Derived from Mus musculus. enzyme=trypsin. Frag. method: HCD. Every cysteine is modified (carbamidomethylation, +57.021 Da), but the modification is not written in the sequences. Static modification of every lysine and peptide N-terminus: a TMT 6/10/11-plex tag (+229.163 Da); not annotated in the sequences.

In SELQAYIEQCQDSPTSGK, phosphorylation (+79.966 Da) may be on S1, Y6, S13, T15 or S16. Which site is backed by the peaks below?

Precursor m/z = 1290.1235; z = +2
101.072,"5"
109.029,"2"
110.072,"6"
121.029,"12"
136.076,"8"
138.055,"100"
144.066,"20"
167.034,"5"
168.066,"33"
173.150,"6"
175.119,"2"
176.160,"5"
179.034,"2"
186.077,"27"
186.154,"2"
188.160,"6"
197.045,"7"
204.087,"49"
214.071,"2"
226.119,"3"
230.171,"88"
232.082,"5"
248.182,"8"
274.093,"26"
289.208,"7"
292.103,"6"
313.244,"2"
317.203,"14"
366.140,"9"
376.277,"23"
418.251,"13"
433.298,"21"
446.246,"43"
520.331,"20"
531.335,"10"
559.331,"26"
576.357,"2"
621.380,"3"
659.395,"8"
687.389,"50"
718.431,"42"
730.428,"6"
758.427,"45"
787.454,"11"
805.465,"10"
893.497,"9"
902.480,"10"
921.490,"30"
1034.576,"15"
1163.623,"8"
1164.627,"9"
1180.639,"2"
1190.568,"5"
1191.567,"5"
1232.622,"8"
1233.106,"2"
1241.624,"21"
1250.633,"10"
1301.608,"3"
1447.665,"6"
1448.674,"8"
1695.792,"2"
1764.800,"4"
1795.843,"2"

S13 fits y4 at 621.380 and y5 at 718.431; the alternative, T15, fails to. A fit to y3 at 520.331, y4 at 621.380 and y5 at 718.431 is obtained with S13 and not with S16. The ion evidence from b6 at 921.490, b7 at 1034.576 and b8 at 1163.623 matches a modified S13 and not a modification on Y6. It is on S13, making the peptide SELQAYIEQCQDS(+79.97)PTSGK.

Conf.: very likely, 90%
Peaks accounted for:
376.28,y1
433.30,y2
520.33,y3
621.38,y4
718.43,y5
317.20,b1
446.25,b2
559.33,b3
687.39,b4
758.43,b5
921.49,b6
1034.58,b7
1163.62,b8
787.45,y6-H3PO4
902.48,y7-H3PO4
1190.57,y9-H3PO4
1447.67,y11-H3PO4
289.21,a1
418.25,a2
531.34,a3
659.40,a4
730.43,a5
893.50,a6
101.07,Imm-Q
136.08,Imm-Y
230.17,whole tag
1164.63,b8 iso1
1191.57,y9-H3PO4 iso1
1448.67,y11-H3PO4 iso1